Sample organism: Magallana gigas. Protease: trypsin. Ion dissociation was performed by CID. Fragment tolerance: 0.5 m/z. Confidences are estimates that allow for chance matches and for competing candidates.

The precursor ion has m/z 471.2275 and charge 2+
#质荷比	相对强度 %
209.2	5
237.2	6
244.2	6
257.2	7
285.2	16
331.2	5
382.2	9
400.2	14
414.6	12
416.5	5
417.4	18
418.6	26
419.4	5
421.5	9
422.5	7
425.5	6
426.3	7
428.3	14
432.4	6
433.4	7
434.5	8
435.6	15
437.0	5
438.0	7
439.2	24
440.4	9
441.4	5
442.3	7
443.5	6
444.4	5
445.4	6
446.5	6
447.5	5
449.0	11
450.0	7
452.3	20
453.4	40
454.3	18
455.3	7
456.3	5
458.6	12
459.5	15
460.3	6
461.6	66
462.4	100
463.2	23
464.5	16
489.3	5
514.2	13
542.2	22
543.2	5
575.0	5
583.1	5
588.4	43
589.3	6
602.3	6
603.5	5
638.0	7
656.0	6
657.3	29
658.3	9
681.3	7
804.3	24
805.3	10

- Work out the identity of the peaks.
  p-H2O^2 = 462.4; y6 = 657.3; y7 = 804.3; y5 = 542.2; b2 = 285.2; b3 = 400.2; y4 = 428.3; b4 = 514.2; y7+i = 805.3; b3-H2O = 382.2; y6+i = 658.3; a2 = 257.2; y3 = 331.2; y5+i = 543.2

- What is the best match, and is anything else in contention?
  * HFDNPPSK - 98%

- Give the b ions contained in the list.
  b2, b3 and b4.

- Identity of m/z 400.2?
  The signal at m/z 400.2 corresponds to b3, namely the first 3 residues (HFD), charge 1+.

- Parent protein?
  Membrane-associated protein Hem (A0A8W8N5M6), residues 423 to 430 (other genes whose proteins hold it: 7).

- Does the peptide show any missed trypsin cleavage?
  No site was missed.